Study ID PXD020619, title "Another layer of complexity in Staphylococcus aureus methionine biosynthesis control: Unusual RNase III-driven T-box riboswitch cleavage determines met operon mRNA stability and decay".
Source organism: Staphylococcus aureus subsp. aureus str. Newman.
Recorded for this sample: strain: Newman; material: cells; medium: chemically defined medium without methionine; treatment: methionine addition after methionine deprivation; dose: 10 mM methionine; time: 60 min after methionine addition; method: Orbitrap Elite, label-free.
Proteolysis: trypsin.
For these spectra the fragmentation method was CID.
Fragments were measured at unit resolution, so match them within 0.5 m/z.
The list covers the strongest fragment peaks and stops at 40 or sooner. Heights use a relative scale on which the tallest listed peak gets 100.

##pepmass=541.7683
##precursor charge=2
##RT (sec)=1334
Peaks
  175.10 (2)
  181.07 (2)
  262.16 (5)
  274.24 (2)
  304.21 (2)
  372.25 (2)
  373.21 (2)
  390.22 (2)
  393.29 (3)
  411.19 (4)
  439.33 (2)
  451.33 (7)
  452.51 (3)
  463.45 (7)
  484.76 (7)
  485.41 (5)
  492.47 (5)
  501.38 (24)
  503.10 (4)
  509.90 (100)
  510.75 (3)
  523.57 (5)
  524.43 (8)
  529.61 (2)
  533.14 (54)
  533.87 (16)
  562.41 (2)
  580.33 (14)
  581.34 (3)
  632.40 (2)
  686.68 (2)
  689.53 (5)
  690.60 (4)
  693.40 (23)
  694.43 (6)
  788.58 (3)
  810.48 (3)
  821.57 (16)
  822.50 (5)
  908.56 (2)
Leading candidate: NM[Oxidation]KLEFER
Conf.: near certain, 99%
Mods: oxidation on M2 | Monoisotopic mass: 1081.5226 Da | Intensity explained: 44% | Bond coverage: 7 of 7 | Protein: Aconitate hydratase A (acnA, P63433) | Species: Staphylococcus aureus | Measured neutral mass: 1081.522 Da | Order not shown by the fragments: none
Ions assigned:
262.16 → b2
304.21 → y2
372.25 → b3-H2O
373.21 → b3-NH3
390.22 → b3
451.33 → y3
452.51 → y3 M+1
484.76 → y7++
485.41 → b4-H2O
533.14 → p-H2O++
580.33 → y4
581.34 → y4 M+1
632.40 → b5
693.40 → y5
694.43 → y5 M+1
821.57 → y6
822.50 → y6 M+1
908.56 → b7